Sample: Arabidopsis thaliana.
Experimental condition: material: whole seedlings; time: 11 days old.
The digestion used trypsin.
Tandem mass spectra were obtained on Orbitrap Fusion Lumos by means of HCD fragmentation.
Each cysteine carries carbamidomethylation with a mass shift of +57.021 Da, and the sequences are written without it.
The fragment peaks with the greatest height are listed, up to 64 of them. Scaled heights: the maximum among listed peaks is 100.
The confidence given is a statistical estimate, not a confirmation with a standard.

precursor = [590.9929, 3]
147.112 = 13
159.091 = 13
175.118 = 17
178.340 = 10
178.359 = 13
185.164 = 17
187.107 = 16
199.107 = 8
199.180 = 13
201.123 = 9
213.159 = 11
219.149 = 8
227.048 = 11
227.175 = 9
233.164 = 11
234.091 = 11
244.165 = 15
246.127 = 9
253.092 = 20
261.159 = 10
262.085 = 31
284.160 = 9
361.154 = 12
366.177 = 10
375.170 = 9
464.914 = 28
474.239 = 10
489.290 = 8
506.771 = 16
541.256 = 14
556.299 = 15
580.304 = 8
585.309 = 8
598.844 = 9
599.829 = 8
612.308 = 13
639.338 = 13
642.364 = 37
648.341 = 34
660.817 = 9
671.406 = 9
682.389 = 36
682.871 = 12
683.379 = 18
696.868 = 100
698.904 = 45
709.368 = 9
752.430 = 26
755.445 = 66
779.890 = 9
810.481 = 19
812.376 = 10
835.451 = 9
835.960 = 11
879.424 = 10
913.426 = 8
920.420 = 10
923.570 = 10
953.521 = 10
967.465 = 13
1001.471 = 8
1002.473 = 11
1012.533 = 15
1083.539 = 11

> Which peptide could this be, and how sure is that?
{"TCLLSCLIKPLNNPK": "99%"}

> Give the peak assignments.
147.112 y1
244.165 y2
682.389 y6
810.481 y7
923.570 y8
598.844 y10^2
642.364 y11^2
698.904 y12^2
755.445 y13^2
835.451 y14^2
262.085 b2
375.170 b3
234.091 a2
585.309 precursor-17^3
361.154 internal-LSC
474.239 internal-CLLS
835.960 y14^2 13C

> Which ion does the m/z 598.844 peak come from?
Assignment for m/z 598.844: y10^2, i.e. the last 10 residues (CLIKPLNNPK), charge 2+.